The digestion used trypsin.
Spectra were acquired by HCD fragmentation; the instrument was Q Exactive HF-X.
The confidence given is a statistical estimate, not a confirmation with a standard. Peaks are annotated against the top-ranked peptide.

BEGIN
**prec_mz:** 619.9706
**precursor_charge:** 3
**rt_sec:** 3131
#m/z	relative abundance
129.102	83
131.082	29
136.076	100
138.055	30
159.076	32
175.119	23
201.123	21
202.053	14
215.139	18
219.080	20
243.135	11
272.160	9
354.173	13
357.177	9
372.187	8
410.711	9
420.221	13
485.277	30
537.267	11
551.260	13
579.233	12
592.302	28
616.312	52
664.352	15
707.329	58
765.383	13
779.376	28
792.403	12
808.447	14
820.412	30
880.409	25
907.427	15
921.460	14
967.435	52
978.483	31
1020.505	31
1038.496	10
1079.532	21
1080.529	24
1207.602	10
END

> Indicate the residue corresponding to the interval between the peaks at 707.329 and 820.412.
Delta = 113.083; match: leucine or isoleucine (L/I) (residue mass 113.084).

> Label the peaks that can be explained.
592.302 (y4); 707.329 (y5); 820.412 (y6); 410.711 (y6 2+); 921.460 (y7); 978.483 (y8); 1079.532 (y9); 372.187 (b4); 485.277 (b5); 616.312 (b6); 779.376 (b7); 1038.496 (b10); 129.102 (y1-H2O); 131.082 (TG-CO internal); 159.076 (TG internal); 215.139 (TL internal); 272.160 (GTL internal); 357.177 (GADI internal); 136.076 (Y immonium); 1080.529 (y9 isotope)

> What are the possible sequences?
KGADIMYTGTLDCWRK
Estimated confidence: 0.99
Also possible: none found

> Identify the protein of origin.
ADP/ATP translocase 1 (Slc25a4, P48962), residues 245 to 260.